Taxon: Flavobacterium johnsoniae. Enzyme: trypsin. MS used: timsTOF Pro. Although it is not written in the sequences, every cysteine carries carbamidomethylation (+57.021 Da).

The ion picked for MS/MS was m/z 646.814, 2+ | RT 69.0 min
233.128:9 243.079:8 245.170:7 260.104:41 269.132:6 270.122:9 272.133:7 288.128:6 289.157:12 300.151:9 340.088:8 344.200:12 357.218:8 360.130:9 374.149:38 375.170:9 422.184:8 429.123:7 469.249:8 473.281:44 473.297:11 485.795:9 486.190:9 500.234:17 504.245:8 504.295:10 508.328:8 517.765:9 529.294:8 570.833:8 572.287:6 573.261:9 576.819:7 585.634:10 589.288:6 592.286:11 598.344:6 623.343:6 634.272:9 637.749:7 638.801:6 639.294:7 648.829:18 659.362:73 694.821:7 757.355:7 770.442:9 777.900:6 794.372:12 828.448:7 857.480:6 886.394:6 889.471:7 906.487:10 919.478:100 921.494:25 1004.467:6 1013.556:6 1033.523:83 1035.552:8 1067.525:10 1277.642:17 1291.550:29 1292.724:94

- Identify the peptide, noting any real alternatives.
  MQNPYWAINR [98%]

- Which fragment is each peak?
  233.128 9 ?
243.079 8 b2-NH3
245.170 7 ?
260.104 41 b2
269.132 6 ?
270.122 9 ?
272.133 7 y2-NH3
288.128 6 ?
289.157 12 y2
300.151 9 ?
340.088 8 ?
344.200 12 ?
357.218 8 ?
360.130 9 ?
374.149 38 b3
375.170 9 ?
422.184 8 ?
429.123 7 ?
469.249 8 ?
473.281 44 y4
473.297 11 ?
485.795 9 ?
486.190 9 ?
500.234 17 ?
504.245 8 ?
504.295 10 ?
508.328 8 ?
517.765 9 ?
529.294 8 ?
570.833 8 ?
572.287 6 ?
573.261 9 ?
576.819 7 ?
585.634 10 ?
589.288 6 ?
592.286 11 ?
598.344 6 ?
623.343 6 ?
634.272 9 b5
637.749 7 ?
638.801 6 ?
639.294 7 ?
648.829 18 ?
659.362 73 y5
694.821 7 ?
757.355 7 ?
770.442 9 ?
777.900 6 ?
794.372 12 ?
828.448 7 ?
857.480 6 ?
886.394 6 ?
889.471 7 ?
906.487 10 ?
919.478 100 y7
921.494 25 ?
1004.467 6 b8
1013.556 6 ?
1033.523 83 y8
1035.552 8 ?
1067.525 10 ?
1277.642 17 ?
1291.550 29 ?
1292.724 94 ?

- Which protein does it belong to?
  TonB-linked outer membrane protein, SusC/RagA family (SAMN05444388_10228, A0A1M5IBV6), residues 425 to 434.